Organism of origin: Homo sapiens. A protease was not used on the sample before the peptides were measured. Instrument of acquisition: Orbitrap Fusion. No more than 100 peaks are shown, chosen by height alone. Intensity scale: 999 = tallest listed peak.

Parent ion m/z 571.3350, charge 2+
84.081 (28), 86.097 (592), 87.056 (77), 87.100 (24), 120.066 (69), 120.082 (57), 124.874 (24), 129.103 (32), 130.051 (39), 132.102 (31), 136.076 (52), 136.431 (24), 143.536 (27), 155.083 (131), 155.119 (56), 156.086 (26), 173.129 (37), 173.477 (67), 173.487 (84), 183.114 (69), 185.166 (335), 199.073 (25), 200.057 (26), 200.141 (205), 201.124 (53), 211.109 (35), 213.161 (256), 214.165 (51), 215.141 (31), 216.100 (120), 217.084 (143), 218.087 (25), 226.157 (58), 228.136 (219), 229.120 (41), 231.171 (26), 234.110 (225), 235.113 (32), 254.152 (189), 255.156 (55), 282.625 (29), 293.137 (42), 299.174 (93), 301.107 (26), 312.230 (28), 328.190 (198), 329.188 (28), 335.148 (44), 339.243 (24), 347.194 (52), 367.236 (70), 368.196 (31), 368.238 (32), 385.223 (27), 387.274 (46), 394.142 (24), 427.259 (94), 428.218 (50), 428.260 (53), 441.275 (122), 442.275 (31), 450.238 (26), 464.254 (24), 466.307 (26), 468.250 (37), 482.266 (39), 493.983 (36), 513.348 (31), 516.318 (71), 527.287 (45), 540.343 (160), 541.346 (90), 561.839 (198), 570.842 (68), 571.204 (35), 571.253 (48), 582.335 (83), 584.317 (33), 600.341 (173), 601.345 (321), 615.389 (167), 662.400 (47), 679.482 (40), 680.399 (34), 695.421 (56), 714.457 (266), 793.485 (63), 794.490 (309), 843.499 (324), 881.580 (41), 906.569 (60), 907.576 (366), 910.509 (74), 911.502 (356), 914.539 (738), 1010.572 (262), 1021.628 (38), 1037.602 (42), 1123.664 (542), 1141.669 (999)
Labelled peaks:
y1 +L: 132.102
y2 +V: 231.171
y3 +R: 387.274
y4 +E: 516.318
y5 +V: 615.389
y6 +V: 714.457
y7 +E: 843.499
y8 +A: 914.539
b2 +NL: 228.136
b3 +A: 299.174
b4 +E: 428.218
b5 +V: 527.287
b8 +VER: 911.502
b9 +V: 1010.572
b2-NH3: 211.109
a1: 87.056
a2: 200.141
parent: 1141.669
int(EVV): 328.190
int(VER): 385.223
imm(L/I): 86.097
imm(L/I) isotope: 87.100
Best match: NLAEVVERVL
Confidence: 0.99
Modified residues: none
From protein: F-box only protein 22 (FBXO22, Q8NEZ5)
Observed mass: 1140.655 Da
Order not shown by the fragments: N1-L2
Probably co-isolated: VLVDLPGVINT (2+), giving y1 120.066, b2 213.161, y2 234.110, b3 312.230, y3 347.194, b4 427.259, b5 540.343, y6 600.341, b8 793.485, b9 906.569